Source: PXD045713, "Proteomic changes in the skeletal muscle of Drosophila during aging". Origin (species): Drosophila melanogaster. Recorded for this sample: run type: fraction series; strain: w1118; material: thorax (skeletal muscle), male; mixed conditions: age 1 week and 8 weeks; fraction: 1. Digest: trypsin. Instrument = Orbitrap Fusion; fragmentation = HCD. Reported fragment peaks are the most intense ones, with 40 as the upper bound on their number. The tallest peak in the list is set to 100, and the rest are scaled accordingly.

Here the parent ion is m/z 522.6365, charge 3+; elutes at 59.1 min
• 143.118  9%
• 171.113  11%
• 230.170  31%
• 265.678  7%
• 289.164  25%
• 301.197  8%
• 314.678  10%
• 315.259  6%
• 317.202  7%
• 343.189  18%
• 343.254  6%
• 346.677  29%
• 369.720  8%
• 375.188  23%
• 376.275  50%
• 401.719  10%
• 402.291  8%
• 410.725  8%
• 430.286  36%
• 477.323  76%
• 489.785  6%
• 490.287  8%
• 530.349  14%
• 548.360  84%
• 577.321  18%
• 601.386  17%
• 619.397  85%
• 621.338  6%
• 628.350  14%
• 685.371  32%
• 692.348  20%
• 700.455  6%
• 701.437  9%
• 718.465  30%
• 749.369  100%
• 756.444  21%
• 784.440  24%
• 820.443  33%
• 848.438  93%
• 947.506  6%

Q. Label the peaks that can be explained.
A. 376.275 -> y1; 477.323 -> y2; 548.360 -> y3; 619.397 -> y4; 718.465 -> y5; 317.202 -> b1; 430.286 -> b2; 577.321 -> b3; 692.348 -> b4; 749.369 -> b5; 848.438 -> b6; 947.506 -> b7; 530.349 -> y3-H2O; 265.678 -> y3-H2O 2+; 601.386 -> y4-H2O; 301.197 -> y4-H2O 2+; 700.455 -> y5-H2O; 701.437 -> y5-NH3; 628.350 -> b4-CH4SO; 685.371 -> b5-CH4SO; 784.440 -> b6-CH4SO; 402.291 -> a2; 820.443 -> a6; 143.118 -> internal-VA-CO; 171.113 -> internal-VA; 230.170 -> intact tag

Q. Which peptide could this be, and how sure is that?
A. [+229.1629]-SIM[+15.9949]DGVVAATK[+229.1629]
P(correct): 0.99

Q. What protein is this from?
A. Phosphoglycerate kinase (Pgk, Q01604), residues 352 to 362.